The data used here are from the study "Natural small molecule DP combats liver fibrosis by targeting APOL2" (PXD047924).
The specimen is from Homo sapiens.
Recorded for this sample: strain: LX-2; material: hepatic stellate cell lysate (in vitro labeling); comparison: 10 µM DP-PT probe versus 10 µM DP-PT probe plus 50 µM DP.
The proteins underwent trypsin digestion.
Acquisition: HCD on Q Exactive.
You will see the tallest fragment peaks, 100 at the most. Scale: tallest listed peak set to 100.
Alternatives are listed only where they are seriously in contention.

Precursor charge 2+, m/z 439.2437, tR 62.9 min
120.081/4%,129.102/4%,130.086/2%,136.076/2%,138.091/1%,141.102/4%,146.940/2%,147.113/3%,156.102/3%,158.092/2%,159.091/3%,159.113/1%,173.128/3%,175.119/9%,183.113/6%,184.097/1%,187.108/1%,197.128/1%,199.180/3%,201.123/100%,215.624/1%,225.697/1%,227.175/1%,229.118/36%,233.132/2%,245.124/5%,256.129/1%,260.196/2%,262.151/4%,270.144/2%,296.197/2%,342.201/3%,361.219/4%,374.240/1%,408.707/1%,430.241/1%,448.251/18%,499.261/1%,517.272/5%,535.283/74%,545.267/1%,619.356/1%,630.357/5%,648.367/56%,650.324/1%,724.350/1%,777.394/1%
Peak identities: 158.092 (y1-17); 159.113 (int SV-28); 175.119 (y1); 187.108 (int SV); 199.180 (int LL-28); 201.123 (a2); 215.624 (y4-18^2+); 227.175 (int LL); 229.118 (b2); 245.124 (y2-17); 262.151 (y2); 342.201 (b3); 361.219 (y3); 430.241 (y4-18); 448.251 (y4); 517.272 (y5-18); 535.283 (y5); 630.357 (y6-18); 648.367 (y6)
Match: DLLSSVSR isolated at M+1
Conf.: 90%
Elemental formula: C36H65N11O14; Monoisotopic mass: 875.4712 Da; Explained intensity: 85%; Precursor neutral mass: 876.473 Da (M+1 peak); Order taken from the database: D1-L2